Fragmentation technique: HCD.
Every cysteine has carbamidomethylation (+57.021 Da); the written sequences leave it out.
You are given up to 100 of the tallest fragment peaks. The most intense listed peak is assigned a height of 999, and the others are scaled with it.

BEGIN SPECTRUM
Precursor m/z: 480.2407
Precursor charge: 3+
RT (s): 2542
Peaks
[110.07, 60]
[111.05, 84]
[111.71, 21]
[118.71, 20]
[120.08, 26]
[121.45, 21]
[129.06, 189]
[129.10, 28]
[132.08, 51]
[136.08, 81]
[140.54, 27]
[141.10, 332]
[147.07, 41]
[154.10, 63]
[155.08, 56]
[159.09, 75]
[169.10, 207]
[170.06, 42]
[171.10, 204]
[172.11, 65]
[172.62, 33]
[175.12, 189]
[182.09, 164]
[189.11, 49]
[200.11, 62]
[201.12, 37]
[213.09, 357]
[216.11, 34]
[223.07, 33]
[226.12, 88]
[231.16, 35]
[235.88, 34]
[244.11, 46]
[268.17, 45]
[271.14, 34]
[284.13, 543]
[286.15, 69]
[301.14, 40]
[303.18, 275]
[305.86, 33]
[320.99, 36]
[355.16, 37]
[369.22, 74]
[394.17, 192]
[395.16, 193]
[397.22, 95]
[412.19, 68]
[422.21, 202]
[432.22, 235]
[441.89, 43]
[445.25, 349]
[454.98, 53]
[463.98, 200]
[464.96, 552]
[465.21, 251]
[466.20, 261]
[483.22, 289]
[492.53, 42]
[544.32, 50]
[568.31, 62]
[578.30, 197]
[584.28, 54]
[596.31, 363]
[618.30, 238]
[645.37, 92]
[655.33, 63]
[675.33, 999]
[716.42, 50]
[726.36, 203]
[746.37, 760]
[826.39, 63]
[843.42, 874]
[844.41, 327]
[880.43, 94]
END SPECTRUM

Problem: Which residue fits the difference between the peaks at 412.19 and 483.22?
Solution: That is a gap of 71.03, so it matches alanine (A) (residue mass 71.04).

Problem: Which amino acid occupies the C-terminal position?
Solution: Arginine, i.e. R.

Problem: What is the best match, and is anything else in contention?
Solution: QAPDALPAGWEQR
Posterior probability: 99%

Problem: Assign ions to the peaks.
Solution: 175.12 y1, 303.18 y2, 432.22 y3, 618.30 y4, 675.33 y5, 746.37 y6, 843.42 y7, 422.21 y7 2+, 200.11 b2, 412.19 b4, 483.22 b5, 596.31 b6, 286.15 y2-NH3, 301.14 y4-NH3 2+, 826.39 y7-NH3, 182.09 b2-H2O, 394.17 b4-H2O, 395.16 b4-NH3, 465.21 b5-H2O, 466.20 b5-NH3, 578.30 b6-H2O, 172.11 a2, 568.31 a6, 141.10 internal-AP-CO, 169.10 internal-AP, 213.09 internal-PD, 216.11 internal-GW-CO, 226.12 internal-PAG, 244.11 internal-GW, 284.13 internal-APD, 355.16 internal-APDA, 159.09 immonium W

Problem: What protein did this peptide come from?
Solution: NEDD4-like E3 ubiquitin-protein ligase WWP2 (WWP2, O00308), residues 297 to 309.

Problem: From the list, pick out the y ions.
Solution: y1, y2, y3, y4, y5, y6 and y7.

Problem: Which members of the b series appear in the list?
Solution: b2, b4, b5 and b6.

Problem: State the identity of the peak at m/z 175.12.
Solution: That peak, m/z 175.12, is y1: the last residue (R), charge 1+.